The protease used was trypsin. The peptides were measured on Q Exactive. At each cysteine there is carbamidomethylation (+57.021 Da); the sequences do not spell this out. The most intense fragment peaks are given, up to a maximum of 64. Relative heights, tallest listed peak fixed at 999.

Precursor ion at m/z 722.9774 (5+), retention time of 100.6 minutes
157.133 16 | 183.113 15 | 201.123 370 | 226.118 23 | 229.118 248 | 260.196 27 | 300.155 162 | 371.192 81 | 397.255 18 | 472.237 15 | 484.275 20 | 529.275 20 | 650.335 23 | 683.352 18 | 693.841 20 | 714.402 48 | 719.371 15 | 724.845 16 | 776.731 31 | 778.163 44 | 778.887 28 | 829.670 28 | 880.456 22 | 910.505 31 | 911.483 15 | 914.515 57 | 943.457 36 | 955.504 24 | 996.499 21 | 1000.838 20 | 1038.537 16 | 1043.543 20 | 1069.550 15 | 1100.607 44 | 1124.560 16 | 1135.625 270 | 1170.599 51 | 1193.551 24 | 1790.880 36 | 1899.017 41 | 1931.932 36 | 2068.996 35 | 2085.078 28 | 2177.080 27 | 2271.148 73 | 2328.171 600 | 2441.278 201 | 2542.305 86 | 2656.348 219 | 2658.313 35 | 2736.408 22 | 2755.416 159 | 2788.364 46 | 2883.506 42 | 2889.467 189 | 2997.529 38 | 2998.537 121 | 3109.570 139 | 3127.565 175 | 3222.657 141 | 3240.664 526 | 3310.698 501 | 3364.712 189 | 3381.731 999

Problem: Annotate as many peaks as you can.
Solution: {"y2": 260.196, "y3": 397.255, "y8": 910.505, "y10": 1135.625, "y16": 1899.017, "y18": 2085.078, "y20": 2271.148, "y21": 2328.171, "y21+++": 776.731, "y22": 2441.278, "y23": 2542.305, "y24": 2656.348, "y25": 2755.416, "y26": 2883.506, "y27": 2998.537, "y28": 3127.565, "y29": 3240.664, "b2": 229.118, "b3": 300.155, "b4": 371.192, "b5": 484.275, "b9": 955.504, "b10": 1069.550, "b11": 1170.599, "y28-H2O": 3109.570, "y29-H2O": 3222.657, "y31-H2O": 3364.712, "a2": 201.123, "p-H2O^5": 719.371, "internal PQ": 226.118, "internal EDKV": 472.237}

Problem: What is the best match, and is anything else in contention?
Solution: DLAALEDKVNTLGGEADRLQQTHPQNASQIHLK
Assignment confidence: 99%
Other contenders: none

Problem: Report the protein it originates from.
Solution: Spectrin alpha chain, non-erythrocytic 1 isoform X1 (sptan1, A0A6P6IX35, Carassius auratus), residues 303 to 335.